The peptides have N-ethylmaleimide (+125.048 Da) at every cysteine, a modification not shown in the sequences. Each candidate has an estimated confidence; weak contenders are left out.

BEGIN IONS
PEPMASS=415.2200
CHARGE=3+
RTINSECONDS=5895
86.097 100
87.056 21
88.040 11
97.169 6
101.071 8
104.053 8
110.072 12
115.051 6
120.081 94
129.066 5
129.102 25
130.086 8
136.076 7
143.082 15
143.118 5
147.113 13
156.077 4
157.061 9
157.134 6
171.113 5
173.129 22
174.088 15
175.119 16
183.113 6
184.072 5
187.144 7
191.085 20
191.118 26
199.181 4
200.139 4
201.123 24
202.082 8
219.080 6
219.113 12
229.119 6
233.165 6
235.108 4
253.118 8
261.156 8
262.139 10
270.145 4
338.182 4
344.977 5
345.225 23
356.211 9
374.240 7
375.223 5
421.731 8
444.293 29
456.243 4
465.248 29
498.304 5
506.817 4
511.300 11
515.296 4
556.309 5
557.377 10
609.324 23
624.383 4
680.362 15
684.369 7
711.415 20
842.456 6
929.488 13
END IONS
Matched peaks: 86.097 = Imm-L/I, 87.056 = a1, 104.053 = Imm-M, 110.072 = Imm-H, 129.102 = y1-18, 130.086 = y1-17, 147.113 = y1, 174.088 = a2, 184.072 = b2-18, 202.082 = b2, 261.156 = y2, 338.182 = internal SIH, 356.211 = y6(2+), 374.240 = y3, 421.731 = y7(2+), 456.243 = y8-18(2+), 465.248 = y8(2+), 511.300 = y4, 624.383 = y5, 711.415 = y6, 842.456 = y7, 929.488 = y8
Assignment: NSISMSIHLNK
Confidence in the match: confident
Modifications: none | Chemical formula: C52H90N16O17S | Bond coverage: 9 of 10 | Measured neutral mass: 1242.638 Da | Order not fixed by the main ion series: N1-S2
Another precursor seems to contribute: DLKAQQLVAVR [z=3] - 175.119 = y1, 229.119 = b2, 345.225 = y3, 444.293 = y4, 556.309 = b5, 557.377 = y5, 684.369 = b6

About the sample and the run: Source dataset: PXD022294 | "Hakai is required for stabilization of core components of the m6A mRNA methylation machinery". The sample analysed here came from Drosophila melanogaster. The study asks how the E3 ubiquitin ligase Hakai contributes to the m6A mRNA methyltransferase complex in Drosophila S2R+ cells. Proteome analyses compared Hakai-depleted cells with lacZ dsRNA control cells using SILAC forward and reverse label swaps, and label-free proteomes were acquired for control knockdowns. The digest was prepared with trypsin. For these measurements the instrument was Q Exactive Plus and fragmentation was done by HCD.